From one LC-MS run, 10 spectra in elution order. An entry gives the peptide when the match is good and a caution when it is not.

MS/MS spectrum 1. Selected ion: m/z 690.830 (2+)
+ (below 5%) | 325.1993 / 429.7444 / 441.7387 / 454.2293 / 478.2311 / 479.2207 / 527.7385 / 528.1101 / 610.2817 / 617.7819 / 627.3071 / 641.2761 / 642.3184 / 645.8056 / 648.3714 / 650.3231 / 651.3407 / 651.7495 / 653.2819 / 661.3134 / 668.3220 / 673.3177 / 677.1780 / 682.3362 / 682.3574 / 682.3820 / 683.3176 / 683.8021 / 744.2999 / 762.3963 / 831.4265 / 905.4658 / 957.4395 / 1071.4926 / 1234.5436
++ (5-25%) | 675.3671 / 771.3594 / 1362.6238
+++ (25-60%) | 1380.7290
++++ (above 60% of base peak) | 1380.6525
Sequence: RPATTDEWNYK
How sure: 90%
Next best: none in contention
Assigned peaks: 1380.6525 is prec, 771.3594 is b7, 957.4395 is b8, 1071.4926 is b9, 617.7819 is b10++, 479.2207 is b8++, 527.7385 is b9-NH3++, 325.1993 is b3, 1234.5436 is b10, 642.3184 is b6

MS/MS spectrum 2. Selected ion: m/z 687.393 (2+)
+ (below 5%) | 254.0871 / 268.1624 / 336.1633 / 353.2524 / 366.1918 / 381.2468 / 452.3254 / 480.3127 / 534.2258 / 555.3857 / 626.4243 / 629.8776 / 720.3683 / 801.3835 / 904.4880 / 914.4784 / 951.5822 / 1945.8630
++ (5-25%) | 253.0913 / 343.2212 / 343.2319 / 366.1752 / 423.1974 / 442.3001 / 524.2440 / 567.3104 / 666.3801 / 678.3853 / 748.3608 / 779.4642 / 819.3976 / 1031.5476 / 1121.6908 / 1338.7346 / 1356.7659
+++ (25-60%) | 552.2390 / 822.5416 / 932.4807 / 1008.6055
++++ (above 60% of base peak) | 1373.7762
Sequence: DHLGEPVALVPVK
How sure: 99%
Next best: none in contention
Assigned peaks: 1373.7762 is prec, 1008.6055 is y10, 552.2390 is b5, 822.5416 is y8, 932.4807 is b9, 1031.5476 is b10, 343.2319 is y3, 1121.6908 is y11, 366.1752 is b3, 253.0913 is b2, 819.3976 is b8, 678.3853 is prec-H2O++, 748.3608 is b7, 442.3001 is y4, 524.2440 is a5, 423.1974 is b4, 629.8776 is y12++, 534.2258 is b5-H2O, 951.5822 is y9, 381.2468 is internal PVAL, 904.4880 is a9, 626.4243 is y6, 801.3835 is b8-H2O, 555.3857 is y5, 480.3127 is internal PVALV, 720.3683 is a7, 268.1624 is internal PVA, 914.4784 is b9-H2O

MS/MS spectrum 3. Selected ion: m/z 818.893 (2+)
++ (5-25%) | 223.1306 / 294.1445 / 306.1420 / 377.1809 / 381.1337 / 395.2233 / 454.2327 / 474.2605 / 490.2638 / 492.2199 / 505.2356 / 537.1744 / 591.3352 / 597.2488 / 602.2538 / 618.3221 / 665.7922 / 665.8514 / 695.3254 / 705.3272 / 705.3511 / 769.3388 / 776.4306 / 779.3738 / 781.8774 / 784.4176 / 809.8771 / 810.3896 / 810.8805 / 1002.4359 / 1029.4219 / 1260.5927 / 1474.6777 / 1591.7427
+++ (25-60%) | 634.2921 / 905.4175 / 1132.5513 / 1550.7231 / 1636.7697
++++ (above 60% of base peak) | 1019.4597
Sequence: FTGAQINEAAC(cam)DLAR
How sure: 99%
Next best: none in contention
Assigned peaks: 1019.4597 is y9, 1636.7697 is prec, 905.4175 is y8, 634.2921 is y5, 1132.5513 is y10, 1260.5927 is y11, 505.2356 is b5, 705.3272 is y6, 618.3221 is b6, 809.8771 is prec-H2O++, 306.1420 is b3, 1002.4359 is y9-NH3, 377.1809 is b4, 474.2605 is y4, 810.3896 is prec-NH3++

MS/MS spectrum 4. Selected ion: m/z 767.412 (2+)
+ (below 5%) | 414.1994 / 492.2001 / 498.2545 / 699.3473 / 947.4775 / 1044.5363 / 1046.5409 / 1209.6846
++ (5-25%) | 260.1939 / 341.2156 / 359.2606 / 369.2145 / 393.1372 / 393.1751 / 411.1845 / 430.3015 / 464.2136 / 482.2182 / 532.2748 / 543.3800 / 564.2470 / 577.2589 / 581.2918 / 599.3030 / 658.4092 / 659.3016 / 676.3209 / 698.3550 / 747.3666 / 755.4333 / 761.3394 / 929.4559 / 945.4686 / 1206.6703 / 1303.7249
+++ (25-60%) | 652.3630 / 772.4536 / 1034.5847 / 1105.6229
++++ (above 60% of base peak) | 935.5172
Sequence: ETPTAVYNDIAVLK
How sure: 99%
Next best: none in contention
Assigned peaks: 935.5172 is y8, 652.3630 is y12++, 1034.5847 is y9, 1105.6229 is y10, 772.4536 is y7, 1206.6703 is y11, 430.3015 is y4, 543.3800 is y5, 482.2182 is b5-H2O, 532.2748 is internal PTAVY, 411.1845 is b4-H2O, 658.4092 is y6, 260.1939 is y2, 359.2606 is y3, 393.1372 is internal YND, 599.3030 is b6, 369.2145 is internal PTAV, 1303.7249 is y12, 755.4333 is y7-NH3, 581.2918 is b6-H2O, 414.1994 is internal NDIA

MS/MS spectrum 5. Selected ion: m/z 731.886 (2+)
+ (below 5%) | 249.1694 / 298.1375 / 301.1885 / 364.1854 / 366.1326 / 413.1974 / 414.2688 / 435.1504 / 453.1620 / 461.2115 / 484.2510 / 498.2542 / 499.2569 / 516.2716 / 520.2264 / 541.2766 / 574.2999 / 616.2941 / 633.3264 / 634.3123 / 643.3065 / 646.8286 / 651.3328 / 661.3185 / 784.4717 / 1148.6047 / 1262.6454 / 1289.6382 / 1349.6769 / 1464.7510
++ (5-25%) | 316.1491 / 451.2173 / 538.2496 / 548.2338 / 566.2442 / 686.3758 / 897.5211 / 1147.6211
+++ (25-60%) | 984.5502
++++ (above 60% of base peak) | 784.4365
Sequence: LSDYSLPIC(cam)LGPK
How sure: 99%
Next best: none in contention
Assigned peaks: 784.4365 is y7, 984.5502 is y9, 897.5211 is y8, 316.1491 is b3, 1147.6211 is y10, 538.2496 is a5, 566.2442 is b5, 548.2338 is b5-H2O, 1262.6454 is y11, 574.2999 is y5, 301.1885 is y3, 414.2688 is y4, 661.3185 is b6-H2O, 364.1854 is internal YSL, 453.1620 is internal SDYS, 541.2766 is internal PIC(cam)LG, 1349.6769 is y12, 298.1375 is b3-H2O

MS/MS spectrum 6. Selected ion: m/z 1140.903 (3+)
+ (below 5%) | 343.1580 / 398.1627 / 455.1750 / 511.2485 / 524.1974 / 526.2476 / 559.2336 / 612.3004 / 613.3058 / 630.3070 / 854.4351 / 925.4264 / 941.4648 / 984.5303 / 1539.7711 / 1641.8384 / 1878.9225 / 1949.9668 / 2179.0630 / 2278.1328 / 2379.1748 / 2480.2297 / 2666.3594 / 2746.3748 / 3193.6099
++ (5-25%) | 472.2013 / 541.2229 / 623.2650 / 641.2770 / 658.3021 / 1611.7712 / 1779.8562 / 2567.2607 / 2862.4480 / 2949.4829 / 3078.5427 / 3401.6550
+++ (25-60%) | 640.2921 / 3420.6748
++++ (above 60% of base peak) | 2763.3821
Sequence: DNLESVPVSTTVTQAVPAPTNLNFGGVGPDHMR
How sure: 90%
Next best: none in contention
Assigned peaks: 2763.3821 is y27, 640.2921 is b6-H2O, 3420.6748 is prec, 1779.8562 is y17, 658.3021 is b6, 2949.4829 is y29, 2862.4480 is y28, 2567.2607 is y25, 472.2013 is b4, 641.2770 is b6-NH3, 541.2229 is b5-H2O, 3078.5427 is y30, 1611.7712 is y15, 630.3070 is a6, 559.2336 is b5, 2379.1748 is y23, 1539.7711 is y30++, 2179.0630 is y21, 1949.9668 is y19, 1878.9225 is y18, 2746.3748 is y27-NH3, 2480.2297 is y24, 2666.3594 is y26, 925.4264 is y9, 343.1580 is b3, 2278.1328 is y22, 1641.8384 is b16, 455.1750 is b4-NH3, 941.4648 is b9, 854.4351 is b8

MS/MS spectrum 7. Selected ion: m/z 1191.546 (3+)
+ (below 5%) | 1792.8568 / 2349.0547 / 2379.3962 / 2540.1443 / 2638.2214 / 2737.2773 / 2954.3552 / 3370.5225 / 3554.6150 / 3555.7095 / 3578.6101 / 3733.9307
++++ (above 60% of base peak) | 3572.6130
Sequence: TTGC(cam)SLSEVVDMDAEGKPVFGPAPGSDTFAAAMEK
How sure: 60%
Next best: none in contention
Assigned peaks: 3572.6130 is prec, 3370.5225 is y33, 2638.2214 is y26, 1792.8568 is y18, 2349.0547 is b23, 2737.2773 is y27

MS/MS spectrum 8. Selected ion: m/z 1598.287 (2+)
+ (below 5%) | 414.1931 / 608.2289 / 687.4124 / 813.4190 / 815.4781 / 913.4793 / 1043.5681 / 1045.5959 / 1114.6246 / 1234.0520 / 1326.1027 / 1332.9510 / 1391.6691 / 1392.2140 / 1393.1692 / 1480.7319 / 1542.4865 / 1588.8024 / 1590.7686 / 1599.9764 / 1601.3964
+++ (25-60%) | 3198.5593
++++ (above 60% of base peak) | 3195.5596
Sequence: DAVQPTSLTFSNDGGEIYWADIGAGVIGSVR
How sure: 60%
Next best: none in contention
Assigned peaks: 3195.5596 is prec, 1043.5681 is y11, 815.4781 is y9, 1114.6246 is y12, 913.4793 is b9, 414.1931 is b4, 1391.6691 is y27++, 687.4124 is y7

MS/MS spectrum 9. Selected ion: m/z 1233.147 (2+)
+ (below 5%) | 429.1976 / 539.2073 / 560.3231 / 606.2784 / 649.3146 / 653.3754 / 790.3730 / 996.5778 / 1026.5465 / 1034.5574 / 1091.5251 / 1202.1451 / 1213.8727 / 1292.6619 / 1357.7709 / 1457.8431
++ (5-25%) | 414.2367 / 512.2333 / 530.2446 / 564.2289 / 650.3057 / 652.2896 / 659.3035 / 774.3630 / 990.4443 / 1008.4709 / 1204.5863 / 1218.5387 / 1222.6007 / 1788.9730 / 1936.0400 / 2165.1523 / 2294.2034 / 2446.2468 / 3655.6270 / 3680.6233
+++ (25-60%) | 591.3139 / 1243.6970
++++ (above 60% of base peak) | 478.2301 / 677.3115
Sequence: TAELDFPSFTIPLTDLIIPSM(ox)K
How sure: 90%
Next best: none in contention
Assigned peaks: 478.2301 is y4, 677.3115 is b6, 1243.6970 is y11, 591.3139 is y5, 530.2446 is b5, 512.2333 is b5-H2O, 1936.0400 is y17, 1008.4709 is b9, 659.3035 is b6-H2O, 1204.5863 is b11-H2O, 1222.6007 is b11, 1788.9730 is y16, 774.3630 is b7, 990.4443 is b9-H2O, 429.1976 is internal AELD, 649.3146 is a6

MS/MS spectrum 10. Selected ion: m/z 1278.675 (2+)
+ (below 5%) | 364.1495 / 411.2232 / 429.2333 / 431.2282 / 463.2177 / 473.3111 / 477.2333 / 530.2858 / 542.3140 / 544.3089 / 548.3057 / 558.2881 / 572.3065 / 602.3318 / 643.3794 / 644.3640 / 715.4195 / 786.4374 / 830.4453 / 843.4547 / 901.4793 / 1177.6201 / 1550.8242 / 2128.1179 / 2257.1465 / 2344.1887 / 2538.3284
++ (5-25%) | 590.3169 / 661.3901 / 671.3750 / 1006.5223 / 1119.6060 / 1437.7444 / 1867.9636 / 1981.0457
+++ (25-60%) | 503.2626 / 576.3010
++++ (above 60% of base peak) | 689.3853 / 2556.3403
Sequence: IVSEFIPGYIPYYLADLVPMQK
How sure: 99%
Next best: none in contention
Assigned peaks: 2556.3403 is prec, 689.3853 is b6, 503.2626 is y4, 576.3010 is b5, 1867.9636 is y16, 1119.6060 is b10, 1006.5223 is b9, 671.3750 is b6-H2O, 1437.7444 is y12, 661.3901 is a6, 1981.0457 is y17, 2344.1887 is y20, 477.2333 is internal SEFI, 602.3318 is y5, 548.3057 is a5, 1550.8242 is y13, 901.4793 is y8, 786.4374 is b7, 558.2881 is b5-H2O, 830.4453 is y7, 463.2177 is internal VSEF, 364.1495 is internal SEF, 2128.1179 is y18, 843.4547 is b8, 2257.1465 is y19, 429.2333 is b4, 715.4195 is y6, 431.2282 is internal IPGY, 1177.6201 is y10, 411.2232 is b4-H2O

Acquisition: Digested with trypsin. The mass spectrometer was timsTOF Pro.